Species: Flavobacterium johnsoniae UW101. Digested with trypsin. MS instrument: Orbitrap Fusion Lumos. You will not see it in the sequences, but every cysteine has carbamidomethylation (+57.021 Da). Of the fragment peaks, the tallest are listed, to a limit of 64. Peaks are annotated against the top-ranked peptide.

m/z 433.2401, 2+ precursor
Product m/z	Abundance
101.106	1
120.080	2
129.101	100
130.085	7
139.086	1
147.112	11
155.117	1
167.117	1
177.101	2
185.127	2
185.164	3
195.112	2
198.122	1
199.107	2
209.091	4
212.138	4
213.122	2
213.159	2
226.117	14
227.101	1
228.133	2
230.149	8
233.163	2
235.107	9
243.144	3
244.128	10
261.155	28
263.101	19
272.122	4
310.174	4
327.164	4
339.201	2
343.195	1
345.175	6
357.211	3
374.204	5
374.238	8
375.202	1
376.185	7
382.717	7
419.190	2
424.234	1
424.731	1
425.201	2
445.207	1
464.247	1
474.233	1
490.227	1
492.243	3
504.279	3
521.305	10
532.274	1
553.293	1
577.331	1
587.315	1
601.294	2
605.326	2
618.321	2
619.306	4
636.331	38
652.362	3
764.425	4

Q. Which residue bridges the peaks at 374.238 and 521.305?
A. Gap: 147.067 | Match: phenylalanine (F) | Residue mass: 147.068

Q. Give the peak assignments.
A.
* 101.106 = imm(K)
* 120.080 = imm(F)
* 129.101 = y1-H2O
* 130.085 = y1-NH3
* 147.112 = y1
* 212.138 = b2-H2O
* 213.122 = b2-NH3
* 228.133 = internal-LN
* 230.149 = b2
* 235.107 = internal-DF-CO
* 243.144 = y2-H2O
* 244.128 = y2-NH3
* 261.155 = y2
* 263.101 = internal-DF
* 327.164 = b3-H2O
* 345.175 = b3
* 357.211 = y3-NH3
* 374.204 = y6-NH3++
* 374.238 = y3
* 375.202 = internal-FLN
* 376.185 = internal-DFL
* 382.717 = y6++
* 424.234 = precursor-H2O++
* 424.731 = precursor-NH3++
* 464.247 = a4
* 474.233 = b4-H2O
* 490.227 = internal-DFLN
* 492.243 = b4
* 504.279 = y4-NH3
* 521.305 = y4
* 577.331 = a5
* 587.315 = b5-H2O
* 605.326 = b5
* 618.321 = y5-H2O
* 619.306 = y5-NH3
* 636.331 = y5
* 764.425 = y6

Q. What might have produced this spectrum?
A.
#1 TKDFLNK: 99%